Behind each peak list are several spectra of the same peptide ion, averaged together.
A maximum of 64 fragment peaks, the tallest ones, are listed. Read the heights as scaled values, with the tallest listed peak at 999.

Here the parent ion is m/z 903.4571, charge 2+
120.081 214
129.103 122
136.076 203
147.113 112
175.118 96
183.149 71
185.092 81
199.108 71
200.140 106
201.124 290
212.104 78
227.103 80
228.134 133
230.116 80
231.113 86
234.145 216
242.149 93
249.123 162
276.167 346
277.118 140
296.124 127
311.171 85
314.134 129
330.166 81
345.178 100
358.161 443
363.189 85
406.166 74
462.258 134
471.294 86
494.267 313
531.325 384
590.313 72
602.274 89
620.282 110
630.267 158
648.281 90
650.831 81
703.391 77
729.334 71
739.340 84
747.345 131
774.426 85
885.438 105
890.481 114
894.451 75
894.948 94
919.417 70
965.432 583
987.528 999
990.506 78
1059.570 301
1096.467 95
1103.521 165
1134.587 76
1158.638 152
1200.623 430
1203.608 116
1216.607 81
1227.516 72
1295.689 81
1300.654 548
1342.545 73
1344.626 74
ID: EFFSHVGDIALQVESK
Conf.: 0.99
Lower-ranked matches: -
Elemental formula: C82H124N20O26; Explained intensity: 30%; Order not shown by the fragments: E1-F2, F3-S4, G7-I9
Fragment assignments:
y1: 147.113
y2: 234.145
y3: 363.189
y4: 462.258
y5: 590.313
y6: 703.391
y7: 774.426
y10: 1059.570
y11: 1158.638
y12: 1295.689
b2: 277.118
b5: 648.281
b6: 747.345
b10: 1103.521
b11: 1216.607
y1-H2O: 129.103
y3-H2O: 345.178
b5-H2O: 630.267
b6-H2O: 729.334
a2: 249.123
a5: 620.282
p-H2O^2: 894.451
p-NH3^2: 894.948
imm. F: 120.081

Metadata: The sample comes from Escherichia coli. Fragmentation | HCD.